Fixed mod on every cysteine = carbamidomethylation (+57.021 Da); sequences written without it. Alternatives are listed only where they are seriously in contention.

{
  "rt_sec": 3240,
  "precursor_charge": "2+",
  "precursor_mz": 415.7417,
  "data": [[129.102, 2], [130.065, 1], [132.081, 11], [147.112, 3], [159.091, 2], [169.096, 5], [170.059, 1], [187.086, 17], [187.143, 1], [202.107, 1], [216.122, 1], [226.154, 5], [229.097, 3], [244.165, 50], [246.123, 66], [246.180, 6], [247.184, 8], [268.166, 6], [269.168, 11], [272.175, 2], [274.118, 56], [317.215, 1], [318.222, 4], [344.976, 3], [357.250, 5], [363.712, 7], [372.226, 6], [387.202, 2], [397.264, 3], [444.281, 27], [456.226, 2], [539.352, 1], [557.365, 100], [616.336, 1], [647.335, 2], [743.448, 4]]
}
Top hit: SWISLPK, 99%
Chemical formula: C40H63N9O10
Precursor mass error: -1.1 ppm
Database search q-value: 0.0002
Observed mass: 829.469 Da
Order taken from the database: none
Fragment assignments: {"147.112": "y1", "244.165": "y2", "357.250": "y3", "444.281": "y4", "557.365": "y5", "743.448": "y6", "372.226": "y6++", "274.118": "b2", "387.202": "b3", "129.102": "y1-H2O", "226.154": "y2-H2O", "539.352": "y5-H2O", "363.712": "y6-NH3++", "456.226": "b4-H2O", "246.123": "a2", "159.091": "immonium W"}

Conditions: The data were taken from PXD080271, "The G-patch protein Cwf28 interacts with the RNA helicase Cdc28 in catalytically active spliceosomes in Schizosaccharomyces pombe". Sample: Schizosaccharomyces pombe. Tandem affinity purification of Cwf28-TAP complexes; DTT reduction, iodoacetamide alkylation, overnight trypsin digestion, C18 microtip cleanup; nanoLC C18 60-min gradient on Orbitrap Elite, DDA Top15 HCD; technical duplicates; MaxQuant iBAQ. Digested with trypsin. Setup: LTQ Orbitrap Elite, HCD.